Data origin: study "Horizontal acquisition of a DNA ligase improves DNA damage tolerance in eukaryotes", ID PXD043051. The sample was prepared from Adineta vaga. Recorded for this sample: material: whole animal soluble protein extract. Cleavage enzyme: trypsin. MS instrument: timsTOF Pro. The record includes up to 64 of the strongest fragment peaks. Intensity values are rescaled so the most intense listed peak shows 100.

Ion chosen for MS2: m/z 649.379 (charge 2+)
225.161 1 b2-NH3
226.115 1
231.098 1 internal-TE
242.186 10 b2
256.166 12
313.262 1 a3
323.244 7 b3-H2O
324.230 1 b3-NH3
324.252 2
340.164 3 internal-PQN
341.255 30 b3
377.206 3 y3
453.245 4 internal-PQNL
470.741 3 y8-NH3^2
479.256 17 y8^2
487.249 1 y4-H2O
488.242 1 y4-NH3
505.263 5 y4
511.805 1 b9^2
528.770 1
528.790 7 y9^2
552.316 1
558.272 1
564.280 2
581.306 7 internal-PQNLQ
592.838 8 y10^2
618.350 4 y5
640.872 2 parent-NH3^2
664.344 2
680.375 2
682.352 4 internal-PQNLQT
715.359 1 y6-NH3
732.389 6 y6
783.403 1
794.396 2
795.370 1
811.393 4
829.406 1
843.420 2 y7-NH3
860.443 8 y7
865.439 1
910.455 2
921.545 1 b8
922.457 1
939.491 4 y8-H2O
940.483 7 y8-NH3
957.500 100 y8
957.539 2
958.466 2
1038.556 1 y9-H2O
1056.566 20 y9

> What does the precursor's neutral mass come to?
The expression (m/z − 1.00728) × 2 evaluates to 1296.743 Da.

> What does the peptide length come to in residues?
A total of 11 residues.

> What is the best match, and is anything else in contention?
1. LKVPQNLQTEK (high)

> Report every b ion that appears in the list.
b2, b3, b8 and b9.

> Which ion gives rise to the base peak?
Assignment for m/z 957.500: y8, i.e. the last 8 residues (PQNLQTEK), charge 1+.